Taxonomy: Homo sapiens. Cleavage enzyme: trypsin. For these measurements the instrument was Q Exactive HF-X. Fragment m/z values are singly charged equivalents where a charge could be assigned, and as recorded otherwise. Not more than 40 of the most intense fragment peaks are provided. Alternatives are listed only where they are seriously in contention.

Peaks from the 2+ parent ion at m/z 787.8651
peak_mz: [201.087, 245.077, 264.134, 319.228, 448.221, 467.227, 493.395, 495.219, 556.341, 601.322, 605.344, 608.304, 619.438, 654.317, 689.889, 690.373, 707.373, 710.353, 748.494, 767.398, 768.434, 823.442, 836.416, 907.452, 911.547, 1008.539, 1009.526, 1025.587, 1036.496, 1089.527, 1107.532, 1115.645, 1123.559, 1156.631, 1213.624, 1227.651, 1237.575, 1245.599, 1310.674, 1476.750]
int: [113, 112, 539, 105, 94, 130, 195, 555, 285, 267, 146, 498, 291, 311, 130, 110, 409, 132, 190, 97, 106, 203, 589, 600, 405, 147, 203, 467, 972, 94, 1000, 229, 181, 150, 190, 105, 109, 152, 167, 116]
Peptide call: S[+79.9663]PPTTMLLPAS[+79.9663]PAK[+4.0251] (prob. 0.90)
Mods: phosphorylation on S1, phosphorylation on S11 and a SILAC label on K14
Elemental formula: C63H105[2H]4N15O25P2S
Calculated mass: 1573.7166 Da
Backbone bonds with an ion: 5 of 13
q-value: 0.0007
Measured neutral mass: 1573.716 Da
Residues whose order the peaks leave open: S1-P2, T4-L7, P9-S11, P12-K14
Peak assignments: 264.134: b(3)-H3PO4 | 319.228: y(3) | 556.341: y(6)-H3PO4 | 654.317: y(6) | 710.353: b(7)-H3PO4 | 767.398: y(7) | 823.442: b(8)-H3PO4 | 1115.645: y(11)-H3PO4 | 1213.624: y(11) | 1310.674: y(12)